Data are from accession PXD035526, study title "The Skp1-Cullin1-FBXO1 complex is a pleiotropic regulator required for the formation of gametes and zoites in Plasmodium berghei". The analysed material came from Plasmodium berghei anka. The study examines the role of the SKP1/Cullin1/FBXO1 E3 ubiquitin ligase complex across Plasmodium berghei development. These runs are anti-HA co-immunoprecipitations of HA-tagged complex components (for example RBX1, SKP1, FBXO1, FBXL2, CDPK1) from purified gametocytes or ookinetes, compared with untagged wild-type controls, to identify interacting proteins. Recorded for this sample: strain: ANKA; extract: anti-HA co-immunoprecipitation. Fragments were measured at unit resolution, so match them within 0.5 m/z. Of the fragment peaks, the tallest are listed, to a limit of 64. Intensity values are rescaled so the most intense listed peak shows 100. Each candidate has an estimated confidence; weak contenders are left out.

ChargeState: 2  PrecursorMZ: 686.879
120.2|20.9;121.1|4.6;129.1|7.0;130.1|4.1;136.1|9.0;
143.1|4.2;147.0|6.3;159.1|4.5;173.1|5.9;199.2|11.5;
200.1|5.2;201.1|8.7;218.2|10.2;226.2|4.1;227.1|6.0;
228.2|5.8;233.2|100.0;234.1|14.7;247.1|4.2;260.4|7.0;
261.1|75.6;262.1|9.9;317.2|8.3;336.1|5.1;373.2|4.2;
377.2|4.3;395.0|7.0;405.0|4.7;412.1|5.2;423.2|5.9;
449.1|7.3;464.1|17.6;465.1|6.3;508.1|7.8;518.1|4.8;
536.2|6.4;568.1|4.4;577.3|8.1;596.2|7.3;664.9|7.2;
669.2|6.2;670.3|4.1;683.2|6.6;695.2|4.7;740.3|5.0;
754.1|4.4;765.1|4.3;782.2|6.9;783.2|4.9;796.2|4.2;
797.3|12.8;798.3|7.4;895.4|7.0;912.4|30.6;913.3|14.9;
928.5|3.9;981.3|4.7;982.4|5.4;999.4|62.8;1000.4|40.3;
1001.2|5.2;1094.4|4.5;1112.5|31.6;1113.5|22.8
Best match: FLISN(deam)GYIFVAK (prob. 0.99)
PTMs: deamidation on N5
Chemical formula: C68H101N13O17
Theoretical neutral mass: 1371.7438 Da
Precursor neutral mass: 1371.743 Da
Ions assigned:
* 129.1 = y_1-H2O
* 136.1 = immonium Y
* 147.0 = y_1
* 218.2 = y_2
* 233.2 = a_2
* 261.1 = b_2
* 317.2 = y_3
* 464.1 = y_4
* 465.1 = y_4 iso1
* 577.3 = y_5
* 740.3 = y_6
* 796.2 = b_7
* 797.3 = y_7
* 798.3 = y_7 iso1
* 895.4 = y_8-NH3
* 912.4 = y_8
* 913.3 = y_8 iso1
* 981.3 = y_9-H2O
* 982.4 = y_9-NH3
* 999.4 = y_9
* 1000.4 = y_9 iso1
* 1094.4 = y_10-H2O
* 1112.5 = y_10
* 1113.5 = y_10 iso1